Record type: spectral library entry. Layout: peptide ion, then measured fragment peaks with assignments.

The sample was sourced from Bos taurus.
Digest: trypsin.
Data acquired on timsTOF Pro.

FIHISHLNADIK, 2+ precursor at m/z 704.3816
BEGIN PEAKS
1407.756 / 100 (precursor);
1389.756 / 16;
1149.564 / 22;
1147.605 / 100 (y10);
1012.586 / 8;
1011.566 / 12;
1010.548 / 12 (y9);
899.498 / 8;
897.474 / 50 (y8);
888.419 / 8;
847.416 / 8;
810.435 / 15 (y7);
793.420 / 6 (y7-NH3);
751.365 / 24;
734.348 / 10;
717.388 / 7 (b6-H2O);
707.417 / 7;
673.381 / 26 (y6);
650.738 / 6;
640.813 / 7;
639.760 / 8;
639.285 / 11;
636.832 / 8;
631.349 / 11 (b11++);
619.323 / 6;
604.812 / 8;
599.787 / 7;
594.839 / 7;
594.295 / 11;
590.325 / 8;
574.791 / 39 (b10++);
574.302 / 40 (y10++);
573.795 / 6;
565.299 / 10 (y10-H2O++);
561.236 / 7;
531.311 / 7;
526.741 / 6;
515.785 / 7;
515.232 / 8;
508.882 / 9;
497.916 / 12;
495.257 / 10;
488.220 / 6;
481.766 / 8 (b8++);
481.208 / 12;
469.842 / 7;
464.862 / 12;
454.248 / 8;
452.726 / 9;
446.250 / 9 (y4);
444.716 / 9;
440.009 / 6;
426.733 / 8;
398.213 / 15 (b3);
384.721 / 7;
380.195 / 9;
366.977 / 31;
361.181 / 6;
354.228 / 7;
343.194 / 10;
324.793 / 7;
260.195 / 12 (y2);
250.006 / 7;
223.157 / 9
END PEAKS
Chance of being right: 99%

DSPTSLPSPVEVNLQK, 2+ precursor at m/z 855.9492
BEGIN PEAKS
1710.877 / 5 (precursor);
1508.825 / 31 (y14);
1310.735 / 3 (y12);
1224.704 / 2 (y11 13C);
1223.702 / 1 (y11);
1110.611 / 100 (y10);
1092.594 / 1 (y10-H2O);
1015.551 / 1;
1013.559 / 6 (y9);
966.510 / 1;
965.493 / 1;
926.528 / 10 (y8);
847.444 / 2 (precursor-NH3++);
837.454 / 1;
836.448 / 1;
785.369 / 2 (b8);
782.423 / 1;
767.351 / 1 (b8-H2O);
759.815 / 1;
730.403 / 3 (y6);
698.335 / 3 (b7);
663.306 / 1;
649.278 / 2;
601.363 / 5 (y5);
601.278 / 25 (b6);
584.341 / 1 (y5-NH3);
583.269 / 54 (b6-H2O);
573.284 / 6 (a6);
565.257 / 13;
556.323 / 2;
556.304 / 4 (y10++ 13C);
555.807 / 4 (y10++);
555.270 / 4;
552.295 / 1;
547.246 / 2;
539.248 / 2;
537.259 / 5;
514.246 / 2;
502.297 / 5 (y4);
498.217 / 2;
496.233 / 3;
488.195 / 9 (b5);
482.224 / 1;
478.226 / 2;
470.229 / 1;
470.185 / 16 (b5-H2O);
469.226 / 1;
468.244 / 4;
463.762 / 1 (y8++);
452.177 / 9;
450.232 / 5;
434.167 / 4;
425.173 / 1;
401.163 / 5 (b4);
399.223 / 4 (PTSL internal);
383.148 / 3;
381.216 / 4;
373.290 / 1;
365.149 / 1;
286.141 / 1 (SPT internal);
284.189 / 1;
268.126 / 2 (SPT-H2O internal);
250.122 / 2;
201.120 / 1 (SL internal)
END PEAKS
Chance of being right: 99%